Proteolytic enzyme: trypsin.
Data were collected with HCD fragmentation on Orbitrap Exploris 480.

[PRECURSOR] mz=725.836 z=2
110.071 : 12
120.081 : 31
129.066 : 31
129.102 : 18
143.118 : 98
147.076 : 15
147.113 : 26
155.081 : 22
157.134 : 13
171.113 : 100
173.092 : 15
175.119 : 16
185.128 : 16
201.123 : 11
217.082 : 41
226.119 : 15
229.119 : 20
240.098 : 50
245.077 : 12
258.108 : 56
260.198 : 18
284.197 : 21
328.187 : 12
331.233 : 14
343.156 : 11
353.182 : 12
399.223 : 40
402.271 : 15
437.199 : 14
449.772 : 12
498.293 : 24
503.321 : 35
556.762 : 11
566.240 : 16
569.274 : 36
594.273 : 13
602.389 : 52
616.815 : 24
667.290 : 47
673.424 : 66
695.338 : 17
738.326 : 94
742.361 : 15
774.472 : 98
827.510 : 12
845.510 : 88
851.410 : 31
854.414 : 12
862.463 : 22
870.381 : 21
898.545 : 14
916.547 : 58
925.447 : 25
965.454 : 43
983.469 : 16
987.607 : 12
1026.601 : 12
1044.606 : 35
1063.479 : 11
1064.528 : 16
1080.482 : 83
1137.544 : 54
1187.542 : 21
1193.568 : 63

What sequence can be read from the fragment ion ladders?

Precursor: m/z 725.836; charge: 2+; neutral mass: 1449.657 Da.

The y series is read from the C-terminus and starts from water plus a proton (19.018):
y1 175.119: +156.101 = R
y3 437.199: +262.080 = a gap, perhaps C(+45.99) + L/I, or D + F, or D + M(+15.99), or M + M
y4 566.240: +129.041 = E
y5 667.290: +101.050 = T
y6 738.326: +71.036 = A
y7 851.410: +113.084 = L/I
y8 965.454: +114.044 = N
y9 1080.482: +115.028 = D
y10 1193.568: +113.086 = L/I
Whole peptide (MH+) minus the last y ion: 257.10 = a gap, perhaps A + W, or E + Q

These singly charged ions give only part of the sequence: [257.10]LDNLATE[262.080]R. Each L may be isoleucine.

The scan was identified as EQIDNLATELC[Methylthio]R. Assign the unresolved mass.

EQ accounts for the 257.10 gap (calc. 257.101).
LC[Methylthio] accounts for the 262.080 gap (calc. 262.081).
The peptide's calculated mass is 1449.659 Da.

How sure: confident, 99%
Matched peaks: y1 +R (175.119), y3 +LC[Methylthio] (437.199), y4 +E (566.240), y5 +T (667.290), y6 +A (738.326), y7 +L (851.410), y8 +N (965.454), y9 +D (1080.482), y10 +I (1193.568), b2 +EQ (258.108), b2-H2O (240.098), b3-H2O (353.182), b6-H2O (695.338)